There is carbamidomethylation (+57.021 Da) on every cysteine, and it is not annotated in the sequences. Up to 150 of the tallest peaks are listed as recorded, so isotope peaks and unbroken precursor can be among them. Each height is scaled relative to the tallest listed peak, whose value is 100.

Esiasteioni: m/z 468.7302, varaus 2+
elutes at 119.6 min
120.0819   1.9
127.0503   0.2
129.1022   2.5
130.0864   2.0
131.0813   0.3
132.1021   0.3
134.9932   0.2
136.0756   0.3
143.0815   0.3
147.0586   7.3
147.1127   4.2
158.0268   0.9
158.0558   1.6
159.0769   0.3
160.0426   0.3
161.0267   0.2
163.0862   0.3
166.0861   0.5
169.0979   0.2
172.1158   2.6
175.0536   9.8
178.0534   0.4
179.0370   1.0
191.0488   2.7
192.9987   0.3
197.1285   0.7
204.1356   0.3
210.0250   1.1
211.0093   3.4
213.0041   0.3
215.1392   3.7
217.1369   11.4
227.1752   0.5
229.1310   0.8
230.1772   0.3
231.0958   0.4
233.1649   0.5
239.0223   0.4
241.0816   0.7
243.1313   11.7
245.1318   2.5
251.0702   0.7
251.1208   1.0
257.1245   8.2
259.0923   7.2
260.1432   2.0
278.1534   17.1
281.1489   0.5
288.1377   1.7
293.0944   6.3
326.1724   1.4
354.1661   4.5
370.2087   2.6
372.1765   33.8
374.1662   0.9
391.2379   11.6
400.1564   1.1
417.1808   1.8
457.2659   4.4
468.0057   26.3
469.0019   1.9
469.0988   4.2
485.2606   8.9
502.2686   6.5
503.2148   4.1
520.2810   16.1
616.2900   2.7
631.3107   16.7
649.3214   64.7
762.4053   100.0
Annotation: 147.1127 (y1), 278.1534 (y2), 391.2379 (y3), 520.2810 (y4), 649.3214 (y5), 762.4053 (y6), 175.0536 (b1), 288.1377 (b2), 417.1808 (b3), 129.1022 (y1-H2O), 130.0864 (y1-NH3), 502.2686 (y4-H2O), 631.3107 (y5-H2O), 147.0586 (a1), 260.1432 (a2), 217.1369 (int IM-CO), 231.0958 (int EE-CO), 241.0816 (int EE-H2O), 245.1318 (int IM), 259.0923 (int EE), 354.1661 (int LEE-H2O), 372.1765 (int LEE), 485.2606 (int LEEI), 503.2148 (int EEIM)
Likeliest peptide: (+43.01)-MLEEIMK (confidence 0.90)
Theoretical neutral mass: 935.4456 Da
Bond coverage: 6 of 6
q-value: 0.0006
Protein match: Fibrinogen gamma chain (FGG, P02679)
Location: 115-121
Species: Homo sapiens
Neutral mass: 935.446 Da

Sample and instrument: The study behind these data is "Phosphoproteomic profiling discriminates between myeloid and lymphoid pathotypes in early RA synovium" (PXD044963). The sample was sourced from Homo sapiens. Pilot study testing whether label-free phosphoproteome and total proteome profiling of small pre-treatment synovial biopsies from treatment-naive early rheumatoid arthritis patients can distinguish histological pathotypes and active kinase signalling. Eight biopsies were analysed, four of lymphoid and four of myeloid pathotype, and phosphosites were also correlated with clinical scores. Sample details: material: synovial tissue biopsy; clinical group: rheumatoid arthritis, lymphoid pathotype; treatment: none (treatment-naive); extract: total proteome. Enzyme used for proteolysis: trypsin. Mass spectrometer: Q Exactive.